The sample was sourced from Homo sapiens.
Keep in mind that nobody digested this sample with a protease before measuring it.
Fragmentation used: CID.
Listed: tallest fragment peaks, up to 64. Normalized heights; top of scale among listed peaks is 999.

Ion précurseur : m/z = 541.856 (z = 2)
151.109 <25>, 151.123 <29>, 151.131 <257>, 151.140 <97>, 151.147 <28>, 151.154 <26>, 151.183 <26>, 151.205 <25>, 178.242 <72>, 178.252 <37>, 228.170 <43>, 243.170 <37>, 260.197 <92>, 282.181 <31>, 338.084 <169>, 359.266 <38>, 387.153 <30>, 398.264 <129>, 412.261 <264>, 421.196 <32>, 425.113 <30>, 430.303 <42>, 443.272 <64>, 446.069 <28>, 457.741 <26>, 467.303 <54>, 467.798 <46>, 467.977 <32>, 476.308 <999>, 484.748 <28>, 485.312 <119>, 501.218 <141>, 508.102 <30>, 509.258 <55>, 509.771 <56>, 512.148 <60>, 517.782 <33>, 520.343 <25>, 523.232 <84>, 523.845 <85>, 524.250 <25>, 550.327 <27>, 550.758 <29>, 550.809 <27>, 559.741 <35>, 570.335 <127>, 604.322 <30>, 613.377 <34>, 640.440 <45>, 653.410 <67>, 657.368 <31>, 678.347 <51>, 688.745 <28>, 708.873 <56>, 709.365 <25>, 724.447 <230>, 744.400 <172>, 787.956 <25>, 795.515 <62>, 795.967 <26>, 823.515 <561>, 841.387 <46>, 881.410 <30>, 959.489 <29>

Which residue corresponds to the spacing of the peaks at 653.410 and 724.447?
Between the peaks lies a gap of 71.037, matching alanine (A), for which the residue mass is 71.037.

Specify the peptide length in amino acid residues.
10 residues long.

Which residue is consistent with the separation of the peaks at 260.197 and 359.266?
The spacing of 99.069 matches valine (V), whose residue mass is 99.068.

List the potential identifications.
RTGKPIAVKL
Probability correct: 99%

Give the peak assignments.
476.308 (b9++); 823.515 (b8); 412.261 (b8++); 724.447 (b7); 260.197 (y2); 653.410 (b6); 443.272 (b4); 795.515 (a8); 467.303 (b9-H2O++); 467.798 (b9-NH3++); 640.440 (y6); 228.170 (internal VK); 430.303 (y4); 359.266 (y3); 243.170 (y2-NH3); 282.181 (internal PIA)

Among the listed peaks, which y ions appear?
y2, y3, y4 and y6.